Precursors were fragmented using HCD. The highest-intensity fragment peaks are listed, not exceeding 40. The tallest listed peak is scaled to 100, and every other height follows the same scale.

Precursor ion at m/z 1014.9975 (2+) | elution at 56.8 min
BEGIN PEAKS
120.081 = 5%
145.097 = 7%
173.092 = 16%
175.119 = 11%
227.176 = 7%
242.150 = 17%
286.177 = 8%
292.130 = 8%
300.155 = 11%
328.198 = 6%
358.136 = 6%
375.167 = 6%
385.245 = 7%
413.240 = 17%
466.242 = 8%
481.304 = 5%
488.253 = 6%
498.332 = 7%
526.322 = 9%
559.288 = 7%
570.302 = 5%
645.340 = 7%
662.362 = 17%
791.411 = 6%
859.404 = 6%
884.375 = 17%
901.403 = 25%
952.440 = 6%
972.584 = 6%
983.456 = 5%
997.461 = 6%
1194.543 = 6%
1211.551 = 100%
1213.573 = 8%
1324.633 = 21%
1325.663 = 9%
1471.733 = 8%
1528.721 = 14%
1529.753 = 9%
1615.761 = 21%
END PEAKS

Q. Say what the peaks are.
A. 120.081 is immonium F; 145.097 is a2; 173.092 is b2; 175.119 is y1; 242.150 is internal LQ; 286.177 is b3; 292.130 is internal YQ; 466.242 is y3; 488.253 is internal PVYQ; 645.340 is y5-17; 662.362 is y5; 791.411 is y6; 1211.551 is y9; 1324.633 is y10; 1528.721 is y12; 1615.761 is y13

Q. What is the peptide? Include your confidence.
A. TALQSGFLPYC(cam)EPVYQR
P(correct): 0.99